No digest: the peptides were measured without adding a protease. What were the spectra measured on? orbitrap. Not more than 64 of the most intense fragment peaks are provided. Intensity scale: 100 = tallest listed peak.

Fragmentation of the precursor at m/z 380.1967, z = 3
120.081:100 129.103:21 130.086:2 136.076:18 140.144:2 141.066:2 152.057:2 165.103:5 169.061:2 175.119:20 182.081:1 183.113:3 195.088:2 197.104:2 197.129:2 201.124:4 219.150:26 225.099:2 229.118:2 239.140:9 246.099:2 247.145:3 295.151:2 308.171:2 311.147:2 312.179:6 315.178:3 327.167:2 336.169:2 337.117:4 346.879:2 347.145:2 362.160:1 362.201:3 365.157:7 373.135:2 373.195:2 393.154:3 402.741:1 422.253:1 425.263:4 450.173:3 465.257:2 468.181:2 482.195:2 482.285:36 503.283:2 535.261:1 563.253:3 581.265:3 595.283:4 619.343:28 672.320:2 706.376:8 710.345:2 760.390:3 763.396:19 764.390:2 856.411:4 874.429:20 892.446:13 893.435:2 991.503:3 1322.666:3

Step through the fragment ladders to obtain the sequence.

For precursor m/z 380.1967 and charge 3+: neutral mass 1137.568 Da.

y fragments, read from the C-terminus, starting with one water and one proton (19.018):
y1 175.119: +156.101 = R
y2 312.179: +137.060 = H
y3 425.263: +113.084 = L/I
y4 482.285: +57.022 = G
y5 619.343: +137.058 = H
y6 706.376: +87.033 = S
y7 763.396: +57.020 = G
y8 892.446: +129.050 = E
y9 991.503: +99.057 = V
MH+ - last y ion: 147.07 = F

So the match is FVEGSHGIHR, and its mass works out to 1137.568 Da. The steps do not tell L from I, so the letters chosen there are not shown by the ladders.

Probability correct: 0.99
What each peak is:
- 120.081: immonium F
- 482.285: y4
- 619.343: y5
- 219.150: a2
- 175.119: y1
- 874.429: y8-H2O
- 763.396: y7
- 892.446: y8
- 706.376: y6
- 312.179: y2
- 425.263: y3
- 201.124: internal VE-CO
- 247.145: b2
- 991.503: y9
- 197.104: internal SH-CO
- 465.257: y4-NH3
- 295.151: y2-NH3
- 225.099: internal SH
- 308.171: internal HGI
- 195.088: internal HG
- 373.195: y7-H2O 2+
- 229.118: internal VE